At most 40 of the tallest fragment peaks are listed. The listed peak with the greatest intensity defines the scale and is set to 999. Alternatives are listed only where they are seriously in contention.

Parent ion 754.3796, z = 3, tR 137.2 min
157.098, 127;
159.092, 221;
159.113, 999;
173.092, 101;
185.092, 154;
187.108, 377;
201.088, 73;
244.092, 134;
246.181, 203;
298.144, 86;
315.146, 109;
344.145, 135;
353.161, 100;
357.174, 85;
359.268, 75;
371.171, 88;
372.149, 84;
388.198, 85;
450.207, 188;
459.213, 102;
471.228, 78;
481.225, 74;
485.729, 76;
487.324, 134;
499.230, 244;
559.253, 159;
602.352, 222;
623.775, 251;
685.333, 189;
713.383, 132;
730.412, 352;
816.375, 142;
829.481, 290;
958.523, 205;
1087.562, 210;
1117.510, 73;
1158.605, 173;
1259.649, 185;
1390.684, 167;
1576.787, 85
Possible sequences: {"SVPSWQK(+58.01)MTAEEVQDQIVK": "75%"}
Measured neutral mass: 2260.117 Da
Assignments: internal PS-CO = 157.098, Imm-W = 159.092, a2 = 159.113, internal TA = 173.092, internal PS = 185.092, b2 = 187.108, internal AE = 201.088, internal QD = 244.092, y2 = 246.181, internal WQ = 315.146, internal PSW-H2O = 353.161, y3 = 359.268, internal PSW = 371.171, y4 = 487.324, internal PSWQ = 499.230, y5 = 602.352, b6 = 685.333, y6-NH3 = 713.383, y6 = 730.412, internal PSWQK(+58.01)M = 816.375, y7 = 829.481, y8 = 958.523, y9 = 1087.562, y10 = 1158.605, y11 = 1259.649, y12 = 1390.684, y13 = 1576.787

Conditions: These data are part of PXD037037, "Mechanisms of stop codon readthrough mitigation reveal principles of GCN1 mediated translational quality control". Species listed for the study: Caenorhabditis elegans and Homo sapiens. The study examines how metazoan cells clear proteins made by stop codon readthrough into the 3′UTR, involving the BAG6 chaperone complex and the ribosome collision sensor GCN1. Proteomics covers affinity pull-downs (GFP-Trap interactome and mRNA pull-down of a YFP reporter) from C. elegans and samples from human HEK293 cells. Digested with trypsin. Fragmentation: HCD; instrument: Q Exactive HF.